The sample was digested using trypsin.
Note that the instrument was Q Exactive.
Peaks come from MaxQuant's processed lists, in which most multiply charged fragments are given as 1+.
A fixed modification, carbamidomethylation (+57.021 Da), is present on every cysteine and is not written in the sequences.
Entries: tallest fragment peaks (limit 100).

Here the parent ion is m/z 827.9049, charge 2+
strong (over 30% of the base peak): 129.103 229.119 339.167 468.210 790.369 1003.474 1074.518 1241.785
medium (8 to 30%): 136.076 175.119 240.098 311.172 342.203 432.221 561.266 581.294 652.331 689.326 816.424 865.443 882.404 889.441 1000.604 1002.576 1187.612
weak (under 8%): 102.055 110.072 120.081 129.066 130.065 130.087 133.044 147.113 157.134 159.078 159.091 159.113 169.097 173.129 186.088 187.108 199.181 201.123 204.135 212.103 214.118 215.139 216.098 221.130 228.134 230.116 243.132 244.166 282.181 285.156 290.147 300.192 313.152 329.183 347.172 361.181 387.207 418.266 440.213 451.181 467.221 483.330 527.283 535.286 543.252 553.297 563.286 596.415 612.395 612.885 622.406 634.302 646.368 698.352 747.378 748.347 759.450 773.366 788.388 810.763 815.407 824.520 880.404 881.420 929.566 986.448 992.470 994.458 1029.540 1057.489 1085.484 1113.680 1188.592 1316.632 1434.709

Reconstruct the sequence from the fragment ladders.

The 2+ precursor ion, m/z 827.9049, has neutral mass 1653.795 Da.

Reading the y ions from the C-terminus, with water plus a proton (19.018) as the start:
y1 175.119: +156.101 = R
y2 290.147: +115.028 = D
y3 361.181: +71.034 = A
y4 432.221: +71.040 = A
y5 561.266: +129.045 = E
y6 689.326: +128.060 = Q
y7 790.369: +101.043 = T
y8 889.441: +99.072 = V
y9 1003.474: +114.033 = N
y10 1074.518: +71.044 = A
y11 1187.612: +113.094 = L/I
Last y -> MH+ (whole peptide): 467.19 = an unassigned stretch

Take a proton (1.007) as the start and read the b series from the N-terminus:
b? 240.098: +239.091 = an unassigned stretch
b? 339.167: +99.069 = V
b? 468.210: +129.043 = E
b? 581.294: +113.084 = L/I
b? 652.331: +71.037 = A
b? 865.443: +213.112 = a mass that would fit G + R, or N + V

Result: [239.091 Da]VELANVTQEAADR, incomplete where a mass is shown. Read L as L or I.

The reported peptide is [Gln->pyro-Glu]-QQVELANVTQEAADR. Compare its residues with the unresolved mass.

The gap of 239.091 is [Gln->pyro-Glu]-QQ, calculated 239.091.
Total: 1653.796 Da calculated, 1653.795 Da from the precursor.

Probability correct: 0.99
Fragment matches: 102.055 is Imm-E; 173.129 is int VT-CO; 175.119 is y1; 186.088 is int AN; 201.123 is int VT; 212.103 is a2; 214.118 is int NV; 215.139 is int EL-CO; 228.134 is int QV; 229.119 is int VE; 230.116 is int TQ; 240.098 is b2; 243.132 is int EL; 285.156 is int ANV; 290.147 is y2; 311.172 is a3; 329.183 is int VTQ; 339.167 is b3; 342.203 is int VEL; 361.181 is y3; 432.221 is y4; 440.213 is a4; 451.181 is b4-NH3; 468.210 is b4; 543.252 is y5-H2O; 553.297 is a5; 561.266 is y5; 563.286 is b5-H2O; 581.294 is b5; 652.331 is b6; 689.326 is y6; 790.369 is y7; 865.443 is b8; 889.441 is y8; 986.448 is y9-NH3; 1003.474 is y9; 1057.489 is y10-NH3; 1074.518 is y10; 1187.612 is y11